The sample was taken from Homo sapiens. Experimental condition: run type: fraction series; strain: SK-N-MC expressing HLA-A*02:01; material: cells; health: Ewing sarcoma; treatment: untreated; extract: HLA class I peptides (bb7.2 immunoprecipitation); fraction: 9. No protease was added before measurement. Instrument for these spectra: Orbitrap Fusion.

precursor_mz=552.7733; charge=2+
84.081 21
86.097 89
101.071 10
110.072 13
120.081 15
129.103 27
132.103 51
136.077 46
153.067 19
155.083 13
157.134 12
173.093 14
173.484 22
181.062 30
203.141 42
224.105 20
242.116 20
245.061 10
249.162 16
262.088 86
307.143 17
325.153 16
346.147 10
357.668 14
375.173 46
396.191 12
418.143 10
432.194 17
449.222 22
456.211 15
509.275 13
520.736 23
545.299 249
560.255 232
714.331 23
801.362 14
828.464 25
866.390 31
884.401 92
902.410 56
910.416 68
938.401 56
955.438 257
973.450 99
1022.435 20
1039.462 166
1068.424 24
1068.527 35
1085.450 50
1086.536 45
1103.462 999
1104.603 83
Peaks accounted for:
* 132.103 = y1
* 203.141 = y2
* 545.299 = y6
* 262.088 = b2
* 375.173 = b3
* 432.194 = b4
* 560.255 = b5
* 714.331 = b7
* 801.362 = b8
* 902.410 = b9
* 973.450 = b10
* 245.061 = b2-NH3
* 884.401 = b9-H2O
* 955.438 = b10-H2O
* 224.105 = internal PGS-H2O
* 242.116 = internal PGS
* 86.097 = imm L/I
* 101.071 = imm Q
Leading candidate: NM[Oxidation]LGQPGSTAL
Probability: 99%
Alternative assignments: none close
Modified residues: oxidation on M2; Chemical formula: C45H77N13O17S; Theoretical neutral mass: 1103.5281 Da; Precursor mass error: +3.6 ppm; Observed mass: 1103.532 Da; Order taken from the database: N1-M2, P6-G7